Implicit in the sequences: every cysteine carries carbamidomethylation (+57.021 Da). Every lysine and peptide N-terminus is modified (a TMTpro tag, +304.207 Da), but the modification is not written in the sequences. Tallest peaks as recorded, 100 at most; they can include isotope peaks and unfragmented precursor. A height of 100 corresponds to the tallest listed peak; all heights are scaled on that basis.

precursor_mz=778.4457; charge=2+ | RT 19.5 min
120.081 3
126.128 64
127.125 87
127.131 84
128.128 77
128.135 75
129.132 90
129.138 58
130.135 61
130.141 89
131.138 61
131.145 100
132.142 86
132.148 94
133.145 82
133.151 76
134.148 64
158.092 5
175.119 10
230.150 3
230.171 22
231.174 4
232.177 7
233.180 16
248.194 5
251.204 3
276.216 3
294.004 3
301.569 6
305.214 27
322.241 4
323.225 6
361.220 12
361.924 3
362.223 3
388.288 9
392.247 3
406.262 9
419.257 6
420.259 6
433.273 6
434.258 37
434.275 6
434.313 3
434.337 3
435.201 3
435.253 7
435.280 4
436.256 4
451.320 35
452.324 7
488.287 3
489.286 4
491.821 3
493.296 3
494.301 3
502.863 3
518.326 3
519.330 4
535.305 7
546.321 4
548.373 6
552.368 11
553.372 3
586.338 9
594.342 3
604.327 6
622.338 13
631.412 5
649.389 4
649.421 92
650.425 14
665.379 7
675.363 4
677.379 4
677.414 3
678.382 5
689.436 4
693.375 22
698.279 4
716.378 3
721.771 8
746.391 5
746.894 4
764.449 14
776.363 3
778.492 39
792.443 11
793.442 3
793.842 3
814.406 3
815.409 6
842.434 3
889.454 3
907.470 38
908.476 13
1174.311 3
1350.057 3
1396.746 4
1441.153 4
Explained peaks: {"451.320": "y1", "552.368": "y2", "649.421": "y3", "764.449": "y4", "434.258": "b1", "535.305": "b2", "622.338": "b3", "693.375": "b4", "792.443": "b5", "907.470": "b6", "631.412": "y3-H2O", "604.327": "b3-H2O", "675.363": "b4-H2O", "889.454": "b6-H2O", "406.262": "a1", "594.342": "a3", "665.379": "a4", "305.214": "whole tag", "126.128": "reporter", "127.125": "reporter", "127.131": "reporter", "128.128": "reporter", "128.135": "reporter", "129.132": "reporter", "129.138": "reporter", "130.135": "reporter", "130.141": "reporter", "131.138": "reporter", "131.145": "reporter", "132.142": "reporter", "132.148": "reporter", "133.145": "reporter", "133.151": "reporter", "134.148": "reporter", "452.324": "y1 13C", "553.372": "y2 13C", "650.425": "y3 13C", "793.442": "b5 13C", "908.476": "b6 13C"}
Best hit: ETSAVDPTK [firm]
Modified residues: only the fixed ones; Intensity explained: 83%; Bonds covered: 8 of 8; Organism: Rattus norvegicus

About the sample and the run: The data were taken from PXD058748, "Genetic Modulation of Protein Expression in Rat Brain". Organism: Rattus norvegicus. Conditions of this sample: material: whole brain. Protease for the digest: trypsin. Instrument and fragmentation method: Orbitrap Fusion, HCD.